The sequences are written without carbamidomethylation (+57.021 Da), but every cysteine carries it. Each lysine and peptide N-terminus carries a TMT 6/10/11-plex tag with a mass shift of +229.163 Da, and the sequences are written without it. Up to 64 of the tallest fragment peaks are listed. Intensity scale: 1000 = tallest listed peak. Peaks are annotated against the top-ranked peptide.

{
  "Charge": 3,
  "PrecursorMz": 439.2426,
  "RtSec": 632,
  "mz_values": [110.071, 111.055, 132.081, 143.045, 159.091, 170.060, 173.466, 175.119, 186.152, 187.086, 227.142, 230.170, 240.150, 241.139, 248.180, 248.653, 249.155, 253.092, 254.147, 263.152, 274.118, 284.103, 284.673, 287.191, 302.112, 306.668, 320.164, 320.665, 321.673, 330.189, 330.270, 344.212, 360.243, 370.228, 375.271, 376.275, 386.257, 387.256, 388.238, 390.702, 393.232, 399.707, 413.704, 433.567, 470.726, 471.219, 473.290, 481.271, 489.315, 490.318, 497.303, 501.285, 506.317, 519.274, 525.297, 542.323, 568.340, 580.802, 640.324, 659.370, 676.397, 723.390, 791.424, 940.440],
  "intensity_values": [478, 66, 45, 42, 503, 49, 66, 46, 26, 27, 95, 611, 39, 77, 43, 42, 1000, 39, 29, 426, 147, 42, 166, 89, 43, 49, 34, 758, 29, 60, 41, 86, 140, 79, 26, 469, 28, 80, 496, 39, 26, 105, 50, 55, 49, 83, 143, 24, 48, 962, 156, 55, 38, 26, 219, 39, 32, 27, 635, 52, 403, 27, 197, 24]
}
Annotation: y1 +K = 376.275, y2 +N = 490.318, y3 +W = 676.397, y4 +D = 791.424, b1 +G = 287.191, b2 +T = 388.238, b3 +H = 525.297, b3(2+) = 263.152, b4 +D = 640.324, b4(2+) = 320.665, b5(2+) +W = 413.704, b6 +N = 940.440, b6(2+) = 470.726, y2-17 = 473.290, y3-17 = 659.370, y3-17(2+) = 330.189, b2-18 = 370.228, b3-18(2+) = 254.147, a2 = 360.243, a3 = 497.303, precursor-17(3+) = 433.567, HD internal = 253.092, DW-28 internal = 274.118, DW internal = 302.112, imm(H) = 110.071, imm(W) = 159.091, tag ion = 230.170
Suggested sequence: GTHDWNK
How sure: very strong
PTMs: only the fixed ones; Monoisotopic mass: 1314.7086 Da; Error: -2.0 ppm; Intensity explained: 72%; From protein: Ubiquinone biosynthesis O-methyltransferase, mitochondrial (COQ3, G0S8Y6); Location: 251-257; Neutral mass: 1314.706 Da

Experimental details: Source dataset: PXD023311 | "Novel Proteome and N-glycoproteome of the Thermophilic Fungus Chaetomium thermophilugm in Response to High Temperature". The sample was taken from Thermochaetoides thermophila. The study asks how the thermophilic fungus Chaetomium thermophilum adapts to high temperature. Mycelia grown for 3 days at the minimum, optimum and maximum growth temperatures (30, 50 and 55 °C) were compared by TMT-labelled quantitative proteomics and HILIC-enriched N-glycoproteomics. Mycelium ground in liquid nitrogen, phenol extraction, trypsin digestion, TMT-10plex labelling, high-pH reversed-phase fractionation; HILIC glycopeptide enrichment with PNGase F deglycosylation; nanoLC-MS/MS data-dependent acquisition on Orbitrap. Recorded for this sample: strain: CGMCC 3.17990; material: mycelium; medium: CCM medium; time: 3 days growth; temperature: 30, 50 and 55 °C mixed in one TMT set; fraction: 2. Proteins were cut into peptides with trypsin. Instrument: Q Exactive Plus; fragmentation: HCD.